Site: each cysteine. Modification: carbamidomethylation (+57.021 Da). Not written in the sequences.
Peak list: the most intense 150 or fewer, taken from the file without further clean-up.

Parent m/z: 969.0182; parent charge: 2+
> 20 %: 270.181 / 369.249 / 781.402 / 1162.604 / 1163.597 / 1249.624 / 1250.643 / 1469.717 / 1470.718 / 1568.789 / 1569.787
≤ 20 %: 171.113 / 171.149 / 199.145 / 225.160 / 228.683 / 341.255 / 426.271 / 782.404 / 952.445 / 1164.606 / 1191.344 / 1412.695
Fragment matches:
781.402 y7
1162.604 y11
1249.624 y12
1412.695 y13
1469.717 y14
1568.789 y15
171.113 b2
270.181 b3
369.249 b4
341.255 a4
171.149 int. VV-CO
199.145 int. VV
782.404 y7 M+1
1470.718 y14 M+1
1569.787 y15 M+1
Possible sequences:
1. GIVVVGYSPLGNPGSAFFR (firm)
Modifications: none | Chemical formula: C91H137N23O24 | Monoisotopic mass: 1936.0207 Da | Share of listed intensity explained: 80% | Bond coverage: 8 of 18 | Taxon: Caenorhabditis elegans

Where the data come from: The sample analysed here came from Caenorhabditis elegans. The sample: material: whole animals, neuronal proteins labelled by TurboID; genotype: pan-neuronal pkc-1(A160E) gain of function; pan-neuronal TurboID; time: young adult; extract: streptavidin-enriched proteins, total peptides. Proteolytic enzyme: trypsin. The measurements used Q Exactive HF as the mass spectrometer and HCD for fragmentation.